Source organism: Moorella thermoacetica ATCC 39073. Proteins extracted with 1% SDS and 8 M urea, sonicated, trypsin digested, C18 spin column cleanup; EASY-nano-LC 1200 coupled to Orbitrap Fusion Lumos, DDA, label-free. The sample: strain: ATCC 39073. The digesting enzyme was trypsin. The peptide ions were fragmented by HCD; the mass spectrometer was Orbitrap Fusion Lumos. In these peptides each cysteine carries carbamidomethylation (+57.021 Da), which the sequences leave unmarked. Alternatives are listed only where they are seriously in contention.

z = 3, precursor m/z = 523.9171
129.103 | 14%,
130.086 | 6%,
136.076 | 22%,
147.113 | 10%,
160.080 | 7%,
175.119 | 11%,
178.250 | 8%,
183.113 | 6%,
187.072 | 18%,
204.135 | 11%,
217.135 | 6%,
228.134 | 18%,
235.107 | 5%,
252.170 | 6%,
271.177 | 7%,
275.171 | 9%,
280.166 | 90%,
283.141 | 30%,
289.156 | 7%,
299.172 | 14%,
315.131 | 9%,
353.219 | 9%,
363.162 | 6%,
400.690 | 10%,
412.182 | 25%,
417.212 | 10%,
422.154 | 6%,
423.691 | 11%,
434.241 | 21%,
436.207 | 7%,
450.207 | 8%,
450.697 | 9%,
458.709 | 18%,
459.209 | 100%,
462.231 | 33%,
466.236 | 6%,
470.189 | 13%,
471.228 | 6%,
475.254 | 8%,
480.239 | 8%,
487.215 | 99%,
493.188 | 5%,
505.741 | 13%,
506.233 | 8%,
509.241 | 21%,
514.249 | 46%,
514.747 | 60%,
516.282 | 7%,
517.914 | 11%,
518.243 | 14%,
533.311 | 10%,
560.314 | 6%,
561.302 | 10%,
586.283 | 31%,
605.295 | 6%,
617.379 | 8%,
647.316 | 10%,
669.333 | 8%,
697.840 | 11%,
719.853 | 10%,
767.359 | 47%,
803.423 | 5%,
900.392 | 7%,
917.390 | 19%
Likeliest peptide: MTQLEAAQVGQVTR and a calcium ion in place of two protons (+37.947 Da), position not fixed by the fragments, probability 40%
Fragment ions: p-NH3^3+ (518.243), p-H2O^3+ (517.914), y1 (175.119), y13^2+ (719.853), y13^3+ (480.239), y12^2+ (669.333), y11^2+ (605.295), y5 (560.314)